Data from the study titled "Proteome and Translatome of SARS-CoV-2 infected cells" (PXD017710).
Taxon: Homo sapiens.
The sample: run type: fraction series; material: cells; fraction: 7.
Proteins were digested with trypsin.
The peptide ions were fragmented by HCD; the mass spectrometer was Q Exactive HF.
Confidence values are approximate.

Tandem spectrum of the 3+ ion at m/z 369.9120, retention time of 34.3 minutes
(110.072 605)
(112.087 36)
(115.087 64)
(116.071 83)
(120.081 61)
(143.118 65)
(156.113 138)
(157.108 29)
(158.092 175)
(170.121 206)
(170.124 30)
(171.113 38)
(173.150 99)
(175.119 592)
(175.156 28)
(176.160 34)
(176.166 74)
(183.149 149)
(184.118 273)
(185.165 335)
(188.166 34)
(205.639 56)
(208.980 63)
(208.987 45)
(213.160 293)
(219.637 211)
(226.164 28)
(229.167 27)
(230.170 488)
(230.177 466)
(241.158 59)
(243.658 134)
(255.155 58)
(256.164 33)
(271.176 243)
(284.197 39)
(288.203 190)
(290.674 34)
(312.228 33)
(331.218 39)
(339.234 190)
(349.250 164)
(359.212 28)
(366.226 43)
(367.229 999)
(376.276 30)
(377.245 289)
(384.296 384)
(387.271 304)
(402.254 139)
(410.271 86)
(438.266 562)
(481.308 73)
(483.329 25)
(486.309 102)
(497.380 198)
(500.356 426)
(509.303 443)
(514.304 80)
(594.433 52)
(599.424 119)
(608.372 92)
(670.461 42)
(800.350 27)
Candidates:
- (+229.16)-HAAVLVLR (prob. 99%)
Precursor error: +1.3 ppm
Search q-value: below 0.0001
Taxon: Homo sapiens
Measured neutral mass: 1106.714 Da
Assignments:
- 367.229: b1
- 110.072: imm(H)
- 175.119: y1
- 438.266: b2
- 230.170: cleaved tag
- 509.303: b3
- 500.356: y4
- 185.165: int(VL-CO)
- 387.271: y3
- 213.160: int(VL)
- 184.118: b1^2
- 271.176: y2-NH3
- 219.637: b2^2
- 288.203: y2
- 339.234: a1
- 158.092: y1-NH3
- 599.424: y5
- 608.372: b4
- 410.271: a2
- 481.308: a3
- 143.118: int(AV-CO)
- 255.155: b3^2
- 670.461: y6
- 284.197: int(AVL)
- 171.113: int(AV)
- 112.087: imm(R-NH3)
- 312.228: int(VLV)
- 157.108: y1-H2O
- 483.329: y4-NH3